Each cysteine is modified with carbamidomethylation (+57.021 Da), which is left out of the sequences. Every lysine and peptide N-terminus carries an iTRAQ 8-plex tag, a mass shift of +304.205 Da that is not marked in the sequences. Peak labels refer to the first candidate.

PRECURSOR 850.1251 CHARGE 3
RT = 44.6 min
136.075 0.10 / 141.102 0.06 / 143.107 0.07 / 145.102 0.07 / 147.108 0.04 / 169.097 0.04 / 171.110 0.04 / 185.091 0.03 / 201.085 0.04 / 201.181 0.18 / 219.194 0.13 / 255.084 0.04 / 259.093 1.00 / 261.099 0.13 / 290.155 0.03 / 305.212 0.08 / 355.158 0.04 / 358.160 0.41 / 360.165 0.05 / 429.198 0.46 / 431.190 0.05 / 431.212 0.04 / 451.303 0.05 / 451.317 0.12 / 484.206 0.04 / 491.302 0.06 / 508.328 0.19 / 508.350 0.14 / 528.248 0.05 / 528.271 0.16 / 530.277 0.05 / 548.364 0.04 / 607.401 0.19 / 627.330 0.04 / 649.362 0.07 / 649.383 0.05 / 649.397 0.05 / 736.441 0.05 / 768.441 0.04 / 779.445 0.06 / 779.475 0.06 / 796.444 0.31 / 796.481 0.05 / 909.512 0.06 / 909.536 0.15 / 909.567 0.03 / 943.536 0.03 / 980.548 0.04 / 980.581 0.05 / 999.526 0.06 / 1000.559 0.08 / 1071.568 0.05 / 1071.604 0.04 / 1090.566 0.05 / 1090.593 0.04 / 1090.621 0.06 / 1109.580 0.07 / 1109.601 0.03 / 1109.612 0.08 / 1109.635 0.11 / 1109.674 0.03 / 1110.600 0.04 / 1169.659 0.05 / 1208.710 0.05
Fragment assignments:
y1 451.317
y2 508.350
y3 607.401
y4 736.441
y8 1090.593
b4 649.383
b5 796.444
b6 909.536
b7 980.581
b8 1109.612
internal PAAD 355.158
internal PAADE 484.206
imm. Y 136.075
cleaved tag 305.212
Matches:
  SVTGFLAEVYSPAADEVGK, probability 99%
PTMs: only the fixed ones
Formula: C101[13C]14H182N26[15N]2O36
Precursor mass error: -5.8 ppm
Cleavages seen: 10 of 18
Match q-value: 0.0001
Observed mass: 2547.353 Da
Stretches of unproven order: S1-G4, V9-S11, P12-D15

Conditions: The sample was taken from Arachis hypogaea. Experimental condition: run type: fraction series; material: shell; extract: high-pH reversed-phase peptide fraction; itraq channels: mixed treatment conditions. The protease used was trypsin. Acquisition was done on TripleTOF 5600.